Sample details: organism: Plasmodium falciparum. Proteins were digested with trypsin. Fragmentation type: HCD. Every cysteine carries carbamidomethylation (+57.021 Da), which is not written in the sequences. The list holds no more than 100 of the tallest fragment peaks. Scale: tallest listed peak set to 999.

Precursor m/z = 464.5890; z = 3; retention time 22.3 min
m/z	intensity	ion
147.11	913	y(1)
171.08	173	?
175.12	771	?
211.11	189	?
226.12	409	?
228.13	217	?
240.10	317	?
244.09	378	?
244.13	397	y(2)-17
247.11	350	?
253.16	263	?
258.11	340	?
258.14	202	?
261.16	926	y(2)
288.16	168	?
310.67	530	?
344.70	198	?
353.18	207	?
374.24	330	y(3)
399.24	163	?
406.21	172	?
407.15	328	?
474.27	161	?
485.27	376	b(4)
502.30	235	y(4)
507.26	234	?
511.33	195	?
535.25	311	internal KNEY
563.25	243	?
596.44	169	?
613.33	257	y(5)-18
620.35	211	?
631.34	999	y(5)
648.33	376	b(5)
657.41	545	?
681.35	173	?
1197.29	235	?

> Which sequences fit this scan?
1) IKNEYIEQINK [99%]

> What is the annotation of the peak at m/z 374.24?
At m/z 374.24 the ion is y(3), which denotes the last 3 residues (INK), charge 1+.

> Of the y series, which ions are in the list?
y1, y2, y3, y4 and y5.

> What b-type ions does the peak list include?
b4 and b5.